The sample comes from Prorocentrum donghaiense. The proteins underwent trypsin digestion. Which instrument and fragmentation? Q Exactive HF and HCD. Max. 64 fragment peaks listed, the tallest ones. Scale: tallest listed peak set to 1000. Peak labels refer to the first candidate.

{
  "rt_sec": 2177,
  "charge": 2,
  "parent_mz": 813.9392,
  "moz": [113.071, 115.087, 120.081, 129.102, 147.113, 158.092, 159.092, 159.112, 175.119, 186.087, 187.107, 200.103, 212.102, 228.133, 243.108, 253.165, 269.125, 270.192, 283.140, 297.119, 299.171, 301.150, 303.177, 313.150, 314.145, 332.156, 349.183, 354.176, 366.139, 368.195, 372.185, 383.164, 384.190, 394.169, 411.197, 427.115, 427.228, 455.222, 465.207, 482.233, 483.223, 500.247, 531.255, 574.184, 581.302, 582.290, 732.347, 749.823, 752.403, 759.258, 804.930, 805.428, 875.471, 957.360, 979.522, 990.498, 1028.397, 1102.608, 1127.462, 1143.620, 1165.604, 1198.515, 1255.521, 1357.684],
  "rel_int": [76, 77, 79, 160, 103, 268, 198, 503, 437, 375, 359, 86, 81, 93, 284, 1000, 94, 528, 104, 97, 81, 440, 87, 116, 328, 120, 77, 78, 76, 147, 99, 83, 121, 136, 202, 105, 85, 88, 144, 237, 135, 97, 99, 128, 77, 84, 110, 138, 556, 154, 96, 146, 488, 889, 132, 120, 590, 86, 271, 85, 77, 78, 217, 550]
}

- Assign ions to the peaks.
  175.119 (y1) | 349.183 (y3) | 875.471 (y7) | 990.498 (y8) | 1357.684 (y12) | 270.192 (b2) | 752.403 (b7) | 979.522 (b9) | 1165.604 (b10) | 158.092 (y1-NH3) | 332.156 (y3-NH3) | 253.165 (b2-NH3) | 368.195 (b7-NH3++) | 804.930 (prec-H2O++) | 805.428 (prec-NH3++) | 269.125 (internal PNG) | 582.290 (internal PNGVDV) | 159.092 (W immonium)

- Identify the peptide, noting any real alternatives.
  1) LRPNGVDVQWLSSR | high

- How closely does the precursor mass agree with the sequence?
  Using the theoretical m/z of 813.9392, one obtains an error of 0.0 ppm.